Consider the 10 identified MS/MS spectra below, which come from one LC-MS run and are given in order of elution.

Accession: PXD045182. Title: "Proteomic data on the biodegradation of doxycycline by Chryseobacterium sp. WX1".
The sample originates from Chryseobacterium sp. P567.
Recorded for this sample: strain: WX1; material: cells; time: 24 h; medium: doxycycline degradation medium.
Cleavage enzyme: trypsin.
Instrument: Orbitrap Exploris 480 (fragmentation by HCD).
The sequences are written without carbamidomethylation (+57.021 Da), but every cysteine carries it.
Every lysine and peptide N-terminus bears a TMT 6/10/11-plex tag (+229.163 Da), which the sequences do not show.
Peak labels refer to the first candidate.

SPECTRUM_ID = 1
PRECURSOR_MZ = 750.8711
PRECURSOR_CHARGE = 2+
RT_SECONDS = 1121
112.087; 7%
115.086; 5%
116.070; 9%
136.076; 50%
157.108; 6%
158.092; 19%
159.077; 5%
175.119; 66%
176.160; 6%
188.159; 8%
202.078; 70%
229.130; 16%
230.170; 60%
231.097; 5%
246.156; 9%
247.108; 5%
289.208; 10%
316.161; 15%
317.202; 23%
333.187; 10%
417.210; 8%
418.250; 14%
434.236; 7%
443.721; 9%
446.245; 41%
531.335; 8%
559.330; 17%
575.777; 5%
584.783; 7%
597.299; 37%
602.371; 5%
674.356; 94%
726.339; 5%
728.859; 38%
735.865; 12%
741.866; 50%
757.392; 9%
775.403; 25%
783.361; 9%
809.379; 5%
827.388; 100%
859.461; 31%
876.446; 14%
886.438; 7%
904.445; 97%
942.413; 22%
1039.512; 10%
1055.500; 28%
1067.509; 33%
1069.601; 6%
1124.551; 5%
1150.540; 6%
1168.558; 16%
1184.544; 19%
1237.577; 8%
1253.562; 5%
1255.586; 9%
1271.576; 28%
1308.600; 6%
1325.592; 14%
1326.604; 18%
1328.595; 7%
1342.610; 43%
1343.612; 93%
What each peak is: 175.119 is y1 +R, 246.156 is y2 +A, 333.187 is y3 +S, 434.236 is y4 +T, 597.299 is y5 +Y, 726.339 is y6 +E, 827.388 is y7 +T, 942.413 is y8 +D, 1055.500 is y9 +L, 1184.544 is y10 +E, 317.202 is b1 +S, 446.245 is b2 +E, 559.330 is b3 +L, 674.356 is b4 +D, 775.403 is b5 +T, 904.445 is b6 +E, 1067.509 is b7 +Y, 1168.558 is b8 +T, 1255.586 is b9 +S, 157.108 is y1-H2O, 158.092 is y1-NH3, 229.130 is y2-NH3, 316.161 is y3-NH3, 417.210 is y4-NH3, 809.379 is y7-H2O, 757.392 is b5-H2O, 886.438 is b6-H2O, 1150.540 is b8-H2O, 1237.577 is b9-H2O, 289.208 is a1, 418.250 is a2, 531.335 is a3, 876.446 is a6, 1039.512 is a7, 741.866 is parent-H2O++, 159.077 is internal SA, 231.097 is internal TE, 112.087 is R-NH3 immonium, 136.076 is Y immonium, 230.170 is cleaved tag
Likeliest peptide: SELDTEYTSAR
Probability correct: 99%

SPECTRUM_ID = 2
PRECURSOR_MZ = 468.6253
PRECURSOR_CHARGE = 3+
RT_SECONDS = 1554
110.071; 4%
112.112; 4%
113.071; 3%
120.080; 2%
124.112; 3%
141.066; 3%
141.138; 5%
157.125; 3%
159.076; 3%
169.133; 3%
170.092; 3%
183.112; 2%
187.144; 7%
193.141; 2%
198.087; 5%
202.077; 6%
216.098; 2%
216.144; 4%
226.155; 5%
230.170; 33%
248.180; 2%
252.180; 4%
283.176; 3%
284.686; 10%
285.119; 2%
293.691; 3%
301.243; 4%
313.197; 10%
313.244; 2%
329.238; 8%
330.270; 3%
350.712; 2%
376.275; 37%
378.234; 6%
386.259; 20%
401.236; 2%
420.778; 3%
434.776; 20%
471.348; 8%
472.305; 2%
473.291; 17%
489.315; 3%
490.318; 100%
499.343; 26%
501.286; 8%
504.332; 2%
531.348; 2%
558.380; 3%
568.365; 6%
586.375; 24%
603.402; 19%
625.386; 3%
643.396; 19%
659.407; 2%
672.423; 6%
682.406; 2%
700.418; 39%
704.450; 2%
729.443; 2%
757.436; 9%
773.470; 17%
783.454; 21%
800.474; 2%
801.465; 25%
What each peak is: 376.275 is y1 +K, 490.318 is y2 +N, 603.402 is y3 +L, 704.450 is y4 +T, 329.238 is b1 +V, 386.259 is b2 +G, 499.343 is b3 +L, 586.375 is b4 +S, 643.396 is b5 +G, 700.418 is b6 +G, 801.465 is b7 +T, 472.305 is y2-H2O, 473.291 is y2-NH3, 293.691 is y3-NH3++, 800.474 is y6-H2O, 401.236 is y6-NH3++, 568.365 is b4-H2O, 625.386 is b5-H2O, 682.406 is b6-H2O, 783.454 is b7-H2O, 301.243 is a1, 471.348 is a3, 558.380 is a4, 672.423 is a6, 773.470 is a7, 141.066 is internal GT-H2O, 159.076 is internal GT, 198.087 is internal GGT-H2O, 216.098 is internal GGT, 230.170 is cleaved tag
Likeliest peptide: VGLSGGTLNK
Probability correct: 99%

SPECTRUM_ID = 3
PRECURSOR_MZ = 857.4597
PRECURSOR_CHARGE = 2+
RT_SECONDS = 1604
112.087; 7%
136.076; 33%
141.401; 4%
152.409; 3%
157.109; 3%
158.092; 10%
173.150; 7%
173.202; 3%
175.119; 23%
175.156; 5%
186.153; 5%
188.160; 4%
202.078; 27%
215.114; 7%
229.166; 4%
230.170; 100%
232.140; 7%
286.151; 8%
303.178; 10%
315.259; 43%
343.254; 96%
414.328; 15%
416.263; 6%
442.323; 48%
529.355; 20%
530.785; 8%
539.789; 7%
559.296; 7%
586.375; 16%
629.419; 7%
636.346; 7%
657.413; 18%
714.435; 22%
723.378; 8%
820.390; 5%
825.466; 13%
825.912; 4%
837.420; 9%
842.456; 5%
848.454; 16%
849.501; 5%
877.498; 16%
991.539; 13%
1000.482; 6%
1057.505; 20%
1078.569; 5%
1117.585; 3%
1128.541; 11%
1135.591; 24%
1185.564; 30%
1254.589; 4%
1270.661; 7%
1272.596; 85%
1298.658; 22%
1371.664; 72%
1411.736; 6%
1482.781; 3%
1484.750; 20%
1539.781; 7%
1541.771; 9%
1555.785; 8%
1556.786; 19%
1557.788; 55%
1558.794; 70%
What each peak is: 175.119 is y1 +R, 232.140 is y2 +G, 303.178 is y3 +A, 416.263 is y4 +I, 636.346 is y6 +GY, 723.378 is y7 +S, 837.420 is y8 +N, 1000.482 is y9 +Y, 1057.505 is y10 +G, 1128.541 is y11 +A, 1185.564 is y12 +G, 1272.596 is y13 +S, 1371.664 is y14 +V, 343.254 is b1 +L, 442.323 is b2 +V, 529.355 is b3 +S, 586.375 is b4 +G, 657.413 is b5 +A, 714.435 is b6 +G, 877.498 is b7 +Y, 991.539 is b8 +N, 1078.569 is b9 +S, 1135.591 is b10 +G, 1298.658 is b11 +Y, 1411.736 is b12 +I, 1482.781 is b13 +A, 157.109 is y1-H2O, 158.092 is y1-NH3, 215.114 is y2-NH3, 286.151 is y3-NH3, 820.390 is y8-NH3, 1254.589 is y13-H2O, 1117.585 is b10-H2O, 315.259 is a1, 414.328 is a2, 629.419 is a5, 849.501 is a7, 1270.661 is a11, 848.454 is parent-H2O++, 112.087 is R-NH3 immonium, 136.076 is Y immonium, 230.170 is cleaved tag
Likeliest peptide: LVSGAGYNSGYIAGR
Probability correct: 99%

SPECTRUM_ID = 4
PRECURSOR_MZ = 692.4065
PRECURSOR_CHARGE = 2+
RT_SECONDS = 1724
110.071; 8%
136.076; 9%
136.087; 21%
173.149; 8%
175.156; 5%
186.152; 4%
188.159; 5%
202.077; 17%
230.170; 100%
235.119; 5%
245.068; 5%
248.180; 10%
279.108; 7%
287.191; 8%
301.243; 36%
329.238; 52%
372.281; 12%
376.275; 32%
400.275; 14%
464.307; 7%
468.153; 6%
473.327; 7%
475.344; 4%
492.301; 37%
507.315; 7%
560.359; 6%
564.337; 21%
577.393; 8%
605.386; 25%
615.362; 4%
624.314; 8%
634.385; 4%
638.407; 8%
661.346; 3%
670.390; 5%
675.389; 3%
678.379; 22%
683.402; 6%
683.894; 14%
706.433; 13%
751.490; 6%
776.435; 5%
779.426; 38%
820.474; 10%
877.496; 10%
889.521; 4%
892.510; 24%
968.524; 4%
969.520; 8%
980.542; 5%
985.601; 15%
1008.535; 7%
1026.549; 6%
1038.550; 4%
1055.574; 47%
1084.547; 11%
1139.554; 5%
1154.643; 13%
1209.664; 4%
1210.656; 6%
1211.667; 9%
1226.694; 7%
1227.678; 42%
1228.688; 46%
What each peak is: 376.275 is y1 +K, 507.315 is y2 +M, 564.337 is y3 +G, 678.379 is y4 +N, 779.426 is y5 +T, 892.510 is y6 +L, 1055.574 is y7 +Y, 329.238 is b1 +V, 492.301 is b2 +Y, 605.386 is b3 +L, 706.433 is b4 +T, 820.474 is b5 +N, 877.496 is b6 +G, 1008.535 is b7 +M, 1038.550 is y7-NH3, 301.243 is a1, 464.307 is a2, 577.393 is a3, 980.542 is a7, 683.402 is parent-H2O++, 683.894 is parent-NH3++, 136.076 is Y immonium, 230.170 is cleaved tag
Likeliest peptide: VYLTNGMK
Probability correct: 99%

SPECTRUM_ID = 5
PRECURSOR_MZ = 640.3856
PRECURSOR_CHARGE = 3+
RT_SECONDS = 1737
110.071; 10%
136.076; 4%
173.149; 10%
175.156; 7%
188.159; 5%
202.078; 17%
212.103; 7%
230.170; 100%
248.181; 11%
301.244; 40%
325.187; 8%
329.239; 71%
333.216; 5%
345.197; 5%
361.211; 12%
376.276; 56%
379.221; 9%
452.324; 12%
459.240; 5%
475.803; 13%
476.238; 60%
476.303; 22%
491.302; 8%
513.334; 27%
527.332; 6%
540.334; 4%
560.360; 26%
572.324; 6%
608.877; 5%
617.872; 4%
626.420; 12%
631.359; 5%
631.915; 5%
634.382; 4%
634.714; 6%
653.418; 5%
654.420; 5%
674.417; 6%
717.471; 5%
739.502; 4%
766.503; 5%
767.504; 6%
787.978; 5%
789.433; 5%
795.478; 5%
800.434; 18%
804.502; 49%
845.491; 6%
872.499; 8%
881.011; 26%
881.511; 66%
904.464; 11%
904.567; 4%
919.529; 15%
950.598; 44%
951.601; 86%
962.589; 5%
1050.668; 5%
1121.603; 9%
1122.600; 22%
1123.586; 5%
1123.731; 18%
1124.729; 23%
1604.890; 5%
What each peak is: 376.276 is y1 +K, 452.324 is y4++ +GIK, 560.360 is y6++ +SE, 617.872 is y7++ +D, 674.417 is y8++ +L, 787.978 is y10++ +NI, 345.197 is b1 +D, 459.240 is b2 +N, 572.324 is b3 +I, 800.434 is b5 +LD, 634.382 is parent-H2O+++, 634.714 is parent-NH3+++, 230.170 is cleaved tag
Likeliest peptide: DNILDSEGIKK
Probability correct: 90%

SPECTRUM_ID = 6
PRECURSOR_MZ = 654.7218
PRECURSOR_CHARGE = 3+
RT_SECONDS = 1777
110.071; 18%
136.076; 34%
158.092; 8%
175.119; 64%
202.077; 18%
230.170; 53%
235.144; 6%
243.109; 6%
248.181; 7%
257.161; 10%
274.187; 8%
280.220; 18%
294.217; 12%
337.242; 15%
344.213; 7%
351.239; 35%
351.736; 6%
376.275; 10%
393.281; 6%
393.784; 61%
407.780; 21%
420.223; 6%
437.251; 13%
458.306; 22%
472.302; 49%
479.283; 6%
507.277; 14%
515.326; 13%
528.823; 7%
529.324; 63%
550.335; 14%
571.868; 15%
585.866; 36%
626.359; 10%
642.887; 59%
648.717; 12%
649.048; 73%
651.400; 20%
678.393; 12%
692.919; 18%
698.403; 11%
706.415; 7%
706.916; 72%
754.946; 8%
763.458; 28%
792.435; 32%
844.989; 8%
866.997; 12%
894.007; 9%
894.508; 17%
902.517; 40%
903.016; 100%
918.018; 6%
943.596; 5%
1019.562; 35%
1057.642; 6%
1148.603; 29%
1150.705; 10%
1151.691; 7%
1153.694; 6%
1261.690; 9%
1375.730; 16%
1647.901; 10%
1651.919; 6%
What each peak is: 175.119 is y1 +R, 274.187 is y2 +V, 437.251 is y3 +Y, 550.335 is y4 +L, 678.393 is y5 +Q, 792.435 is y6 +N, 1019.562 is y8 +NL, 1148.603 is y9 +E, 1261.690 is y10 +I, 1375.730 is y11 +N, 294.217 is b1++ +K, 351.239 is b2++ +N, 407.780 is b3++ +I, 943.596 is b4 +E, 472.302 is b4++, 1057.642 is b5 +N, 529.324 is b5++, 585.866 is b6++ +L, 642.887 is b7++ +N, 706.916 is b8++ +Q, 763.458 is b9++ +L, 844.989 is b10++ +Y, 158.092 is y1-NH3, 257.161 is y2-NH3, 420.223 is y3-NH3, 1153.694 is b6-NH3, 698.403 is b8-NH3++, 754.946 is b9-NH3++, 648.717 is parent-H2O+++, 649.048 is parent-NH3+++, 243.109 is internal NQ, 136.076 is Y immonium, 230.170 is cleaved tag
Likeliest peptide: KNIENLNQLYVR
Probability correct: 99%

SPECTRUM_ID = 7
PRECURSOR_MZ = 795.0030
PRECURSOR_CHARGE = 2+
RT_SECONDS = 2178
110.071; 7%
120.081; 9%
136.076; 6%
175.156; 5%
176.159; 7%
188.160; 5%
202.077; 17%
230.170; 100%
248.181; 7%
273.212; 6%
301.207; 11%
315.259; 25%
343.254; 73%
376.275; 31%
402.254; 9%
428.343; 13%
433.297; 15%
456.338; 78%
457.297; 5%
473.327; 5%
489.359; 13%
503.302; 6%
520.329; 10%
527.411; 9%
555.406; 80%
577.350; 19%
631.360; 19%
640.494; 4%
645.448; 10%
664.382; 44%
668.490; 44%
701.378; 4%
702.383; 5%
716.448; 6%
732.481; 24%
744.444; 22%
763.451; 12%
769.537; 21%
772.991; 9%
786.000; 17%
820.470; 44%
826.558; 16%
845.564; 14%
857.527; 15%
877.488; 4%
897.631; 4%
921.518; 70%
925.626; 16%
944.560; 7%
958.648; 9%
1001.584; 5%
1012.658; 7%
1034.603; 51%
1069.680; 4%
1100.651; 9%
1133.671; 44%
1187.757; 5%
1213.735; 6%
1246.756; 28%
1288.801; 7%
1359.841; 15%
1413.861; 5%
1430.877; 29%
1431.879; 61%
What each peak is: 376.275 is y1 +K, 433.297 is y2 +G, 520.329 is y3 +S, 577.350 is y4 +G, 664.382 is y5 +S, 763.451 is y6 +V, 820.470 is y7 +G, 921.518 is y8 +T, 1034.603 is y9 +I, 1133.671 is y10 +V, 1246.756 is y11 +I, 343.254 is b1 +L, 456.338 is b2 +I, 555.406 is b3 +V, 668.490 is b4 +I, 769.537 is b5 +T, 826.558 is b6 +G, 925.626 is b7 +V, 1012.658 is b8 +S, 1069.680 is b9 +G, 1213.735 is b11 +SG, 503.302 is y3-NH3, 315.259 is a1, 428.343 is a2, 527.411 is a3, 640.494 is a4, 897.631 is a7, 786.000 is parent-H2O++, 230.170 is cleaved tag
Likeliest peptide: LIVITGVSGSGK
Probability correct: 99%

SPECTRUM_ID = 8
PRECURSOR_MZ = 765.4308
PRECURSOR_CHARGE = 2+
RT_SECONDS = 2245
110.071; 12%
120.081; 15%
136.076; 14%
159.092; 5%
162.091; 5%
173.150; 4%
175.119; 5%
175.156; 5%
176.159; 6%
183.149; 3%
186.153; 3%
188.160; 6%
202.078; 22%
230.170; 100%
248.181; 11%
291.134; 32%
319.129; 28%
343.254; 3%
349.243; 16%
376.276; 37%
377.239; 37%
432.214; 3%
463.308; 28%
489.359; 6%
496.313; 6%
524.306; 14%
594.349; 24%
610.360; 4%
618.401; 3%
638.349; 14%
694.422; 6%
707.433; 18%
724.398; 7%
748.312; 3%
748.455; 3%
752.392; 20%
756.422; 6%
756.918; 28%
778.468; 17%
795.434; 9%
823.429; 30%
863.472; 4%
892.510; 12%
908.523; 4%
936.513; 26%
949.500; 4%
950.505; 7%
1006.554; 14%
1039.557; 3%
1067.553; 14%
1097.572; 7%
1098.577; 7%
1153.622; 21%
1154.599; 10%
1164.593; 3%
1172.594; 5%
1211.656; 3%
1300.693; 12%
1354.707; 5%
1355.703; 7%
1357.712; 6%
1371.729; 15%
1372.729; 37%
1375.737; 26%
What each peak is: 376.276 is y1 +K, 463.308 is y2 +S, 594.349 is y3 +M, 707.433 is y4 +L, 778.468 is y5 +A, 892.510 is y6 +N, 1006.554 is y7 +N, 1153.622 is y8 +F, 377.239 is b1 +F, 524.306 is b2 +F, 638.349 is b3 +N, 752.392 is b4 +N, 823.429 is b5 +A, 936.513 is b6 +L, 1067.553 is b7 +M, 349.243 is a1, 496.313 is a2, 610.360 is a3, 724.398 is a4, 795.434 is a5, 908.523 is a6, 1039.557 is a7, 756.422 is parent-H2O++, 756.918 is parent-NH3++, 120.081 is F immonium, 230.170 is cleaved tag
Likeliest peptide: FFNNALMSK
Probability correct: 99%

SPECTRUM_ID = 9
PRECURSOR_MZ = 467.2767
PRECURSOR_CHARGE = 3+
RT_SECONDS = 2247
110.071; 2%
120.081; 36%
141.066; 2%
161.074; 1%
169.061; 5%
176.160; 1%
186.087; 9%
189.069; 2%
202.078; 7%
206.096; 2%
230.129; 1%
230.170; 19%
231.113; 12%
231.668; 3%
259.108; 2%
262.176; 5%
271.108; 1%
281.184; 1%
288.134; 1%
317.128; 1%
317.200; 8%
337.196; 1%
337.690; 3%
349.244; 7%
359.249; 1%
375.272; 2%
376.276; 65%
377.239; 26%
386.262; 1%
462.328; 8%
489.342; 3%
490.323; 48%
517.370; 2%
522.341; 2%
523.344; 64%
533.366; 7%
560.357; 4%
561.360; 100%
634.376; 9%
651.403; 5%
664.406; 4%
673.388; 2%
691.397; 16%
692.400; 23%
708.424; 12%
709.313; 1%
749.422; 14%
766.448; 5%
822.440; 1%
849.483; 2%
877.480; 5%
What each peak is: 376.276 is y1 +K, 523.344 is y2 +F, 262.176 is y2++, 651.403 is y3 +Q, 708.424 is y4 +G, 377.239 is b1 +F, 490.323 is b2 +I, 561.360 is b3 +A, 692.400 is b4 +M, 749.422 is b5 +G, 877.480 is b6 +Q, 359.249 is y1-NH3, 634.376 is y3-NH3, 691.397 is y4-NH3, 822.440 is y5-NH3, 349.244 is a1, 462.328 is a2, 533.366 is a3, 664.406 is a4, 849.483 is a6, 161.074 is internal MG-CO, 186.087 is internal GQ, 189.069 is internal MG, 317.128 is internal MGQ, 120.081 is F immonium, 230.170 is cleaved tag
Likeliest peptide: FIAMGQFK
Probability correct: 99%

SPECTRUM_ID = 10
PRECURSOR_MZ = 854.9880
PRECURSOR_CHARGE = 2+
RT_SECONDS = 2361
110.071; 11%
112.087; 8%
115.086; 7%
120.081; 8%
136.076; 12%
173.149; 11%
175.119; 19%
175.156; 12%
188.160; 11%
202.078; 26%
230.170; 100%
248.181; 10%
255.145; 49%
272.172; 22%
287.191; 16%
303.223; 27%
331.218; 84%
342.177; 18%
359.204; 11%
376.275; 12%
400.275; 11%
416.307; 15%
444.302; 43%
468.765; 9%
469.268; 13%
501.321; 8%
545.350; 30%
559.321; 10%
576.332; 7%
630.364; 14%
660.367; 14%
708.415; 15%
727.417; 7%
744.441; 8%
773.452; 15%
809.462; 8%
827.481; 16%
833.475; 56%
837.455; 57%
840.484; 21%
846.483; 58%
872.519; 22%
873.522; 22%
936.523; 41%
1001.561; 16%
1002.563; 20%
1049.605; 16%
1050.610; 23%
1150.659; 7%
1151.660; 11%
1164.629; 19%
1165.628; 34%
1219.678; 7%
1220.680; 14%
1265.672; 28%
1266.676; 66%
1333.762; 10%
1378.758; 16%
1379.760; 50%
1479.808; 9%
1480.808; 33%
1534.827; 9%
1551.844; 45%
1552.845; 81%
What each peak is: 175.119 is y1 +R, 272.172 is y2 +P, 359.204 is y3 +S, 559.321 is y5 +SI, 660.367 is y6 +T, 773.452 is y7 +L, 872.519 is y8 +V, 1001.561 is y9 +E, 1164.629 is y10 +Y, 1265.672 is y11 +T, 1378.758 is y12 +I, 331.218 is b1 +T, 444.302 is b2 +I, 545.350 is b3 +T, 708.415 is b4 +Y, 837.455 is b5 +E, 936.523 is b6 +V, 1049.605 is b7 +L, 1150.659 is b8 +T, 255.145 is y2-NH3, 342.177 is y3-NH3, 1219.678 is b9-H2O, 303.223 is a1, 416.307 is a2, 809.462 is a5, 112.087 is R-NH3 immonium, 136.076 is Y immonium, 230.170 is cleaved tag, 873.522 is y8 isotope, 1002.563 is y9 isotope
Likeliest peptide: TITYEVLTSISPR
Probability correct: 99%